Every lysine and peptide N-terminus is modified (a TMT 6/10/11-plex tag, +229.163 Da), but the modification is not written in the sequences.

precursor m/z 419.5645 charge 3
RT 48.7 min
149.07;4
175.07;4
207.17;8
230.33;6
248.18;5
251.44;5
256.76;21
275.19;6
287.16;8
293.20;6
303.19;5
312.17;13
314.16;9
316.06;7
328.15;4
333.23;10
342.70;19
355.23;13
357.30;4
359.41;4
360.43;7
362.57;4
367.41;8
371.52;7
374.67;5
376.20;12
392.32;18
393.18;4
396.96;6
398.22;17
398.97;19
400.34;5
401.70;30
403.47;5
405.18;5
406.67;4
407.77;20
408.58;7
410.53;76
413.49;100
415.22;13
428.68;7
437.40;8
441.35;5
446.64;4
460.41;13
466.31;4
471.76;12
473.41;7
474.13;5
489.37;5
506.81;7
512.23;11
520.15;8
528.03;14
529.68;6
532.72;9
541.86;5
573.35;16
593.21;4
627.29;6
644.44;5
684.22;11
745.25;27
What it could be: {"ETLGDVTHR": 0.99}
Modified residues: only the fixed ones
Calculated monoisotopic mass: 1255.6724 Da
Mass error: -0.5 ppm
Intensity explained: 21%
Bonds covered: 6 of 8
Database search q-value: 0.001
Observed mass: 1255.672 Da
Annotated peaks:
149.07;4 ?
175.07;4 y1
207.17;8 ?
230.33;6 ?
248.18;5 ?
251.44;5 ?
256.76;21 y4^2+
275.19;6 ?
287.16;8 ?
293.20;6 ?
303.19;5 ?
312.17;13 y2
314.16;9 y5^2+
316.06;7 ?
328.15;4 ?
333.23;10 ?
342.70;19 y6^2+
355.23;13 ?
357.30;4 ?
359.41;4 ?
360.43;7 ?
362.57;4 ?
367.41;8 ?
371.52;7 ?
374.67;5 ?
376.20;12 ?
392.32;18 ?
393.18;4 ?
396.96;6 ?
398.22;17 ?
398.97;19 ?
400.34;5 ?
401.70;30 ?
403.47;5 ?
405.18;5 ?
406.67;4 ?
407.77;20 ?
408.58;7 ?
410.53;76 ?
413.49;100 ?
415.22;13 ?
428.68;7 ?
437.40;8 ?
441.35;5 ?
446.64;4 ?
460.41;13 b2
466.31;4 ?
471.76;12 ?
473.41;7 ?
474.13;5 ?
489.37;5 ?
506.81;7 ?
512.23;11 y4
520.15;8 ?
528.03;14 ?
529.68;6 ?
532.72;9 ?
541.86;5 b8^2+
573.35;16 b3
593.21;4 ?
627.29;6 y5
644.44;5 ?
684.22;11 y6
745.25;27 b5

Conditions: Protein digestion was performed with trypsin. Instrument used: Orbitrap Fusion Lumos. Fragmentation used: CID. Fragment masses are of low resolution, good to about 0.5 m/z.